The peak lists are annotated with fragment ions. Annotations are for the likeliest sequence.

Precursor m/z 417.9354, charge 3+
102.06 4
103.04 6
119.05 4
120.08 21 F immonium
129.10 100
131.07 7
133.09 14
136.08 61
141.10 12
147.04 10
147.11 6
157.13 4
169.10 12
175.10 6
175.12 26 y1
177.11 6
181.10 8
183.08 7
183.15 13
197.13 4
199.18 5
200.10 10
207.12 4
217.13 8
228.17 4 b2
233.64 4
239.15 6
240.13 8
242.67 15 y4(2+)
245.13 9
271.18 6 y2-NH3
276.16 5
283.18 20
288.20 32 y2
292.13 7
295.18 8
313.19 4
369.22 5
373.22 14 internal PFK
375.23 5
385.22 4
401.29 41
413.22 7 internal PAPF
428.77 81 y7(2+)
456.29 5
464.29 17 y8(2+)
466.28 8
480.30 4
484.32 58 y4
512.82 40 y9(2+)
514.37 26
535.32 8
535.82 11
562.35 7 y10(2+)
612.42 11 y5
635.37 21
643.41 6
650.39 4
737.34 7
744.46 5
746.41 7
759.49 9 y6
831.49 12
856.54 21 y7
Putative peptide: KVPAPFKPVIR 99%
Mods: none
Elemental formula: C61H102N16O12
Calculated mass: 1250.7863 Da
Mass error: -1.5 ppm
Share of listed intensity explained: 40%
Bond coverage: 9 of 10
Observed mass: 1250.784 Da
Residues the ladder does not order: P8-V9

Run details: Sample source (organism): Homo sapiens. Sample details: material: cultured breast cancer cells; fraction: 01. The digestion used trypsin. These are HCD spectra.